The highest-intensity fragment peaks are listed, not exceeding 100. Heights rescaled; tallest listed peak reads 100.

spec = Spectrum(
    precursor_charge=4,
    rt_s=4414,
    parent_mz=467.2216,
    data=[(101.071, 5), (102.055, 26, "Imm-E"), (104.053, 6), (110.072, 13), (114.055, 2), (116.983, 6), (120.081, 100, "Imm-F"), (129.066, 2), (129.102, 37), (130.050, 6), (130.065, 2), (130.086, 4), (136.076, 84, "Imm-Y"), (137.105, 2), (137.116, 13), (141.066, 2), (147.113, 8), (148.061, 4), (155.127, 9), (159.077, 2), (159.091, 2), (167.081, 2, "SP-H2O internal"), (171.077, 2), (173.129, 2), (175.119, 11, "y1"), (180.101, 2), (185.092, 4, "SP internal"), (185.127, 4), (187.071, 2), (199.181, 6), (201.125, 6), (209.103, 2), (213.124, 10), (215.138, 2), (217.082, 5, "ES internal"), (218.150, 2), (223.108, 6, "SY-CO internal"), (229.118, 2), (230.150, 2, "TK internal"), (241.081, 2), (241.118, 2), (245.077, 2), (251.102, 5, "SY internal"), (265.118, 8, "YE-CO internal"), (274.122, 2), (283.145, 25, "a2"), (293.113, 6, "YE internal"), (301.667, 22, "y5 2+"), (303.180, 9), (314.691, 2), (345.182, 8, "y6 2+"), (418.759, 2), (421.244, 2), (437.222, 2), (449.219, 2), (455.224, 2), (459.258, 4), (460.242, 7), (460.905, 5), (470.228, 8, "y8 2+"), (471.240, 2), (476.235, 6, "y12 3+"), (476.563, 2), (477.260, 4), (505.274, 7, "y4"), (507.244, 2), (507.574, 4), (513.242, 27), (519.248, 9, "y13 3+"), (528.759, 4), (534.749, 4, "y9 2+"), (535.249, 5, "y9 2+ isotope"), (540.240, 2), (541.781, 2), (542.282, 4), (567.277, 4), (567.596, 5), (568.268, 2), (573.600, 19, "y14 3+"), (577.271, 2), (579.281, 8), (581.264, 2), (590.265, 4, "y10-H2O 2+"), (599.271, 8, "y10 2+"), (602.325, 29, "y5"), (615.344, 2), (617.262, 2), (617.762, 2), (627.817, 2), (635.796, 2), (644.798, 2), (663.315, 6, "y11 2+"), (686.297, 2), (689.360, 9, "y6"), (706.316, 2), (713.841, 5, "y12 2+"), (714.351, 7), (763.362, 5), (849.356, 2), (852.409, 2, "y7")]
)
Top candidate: FYETKEESYSPSKDR - confident
Elemental formula: C82H120N20O30
Explained intensity: 58%
Backbone bonds with an ion: 12 of 14
Protein match: Remodeling and spacing factor 1 (RSF1, Q96T23)
Location: 464-478
Residues the ladder does not order: S12-D14

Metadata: Species of origin: Homo sapiens. Recorded for this sample: material: breast tumour tissue (FFPE) spiked with super-SILAC mix. For digestion, trypsin was used. Precursor fragmentation: HCD.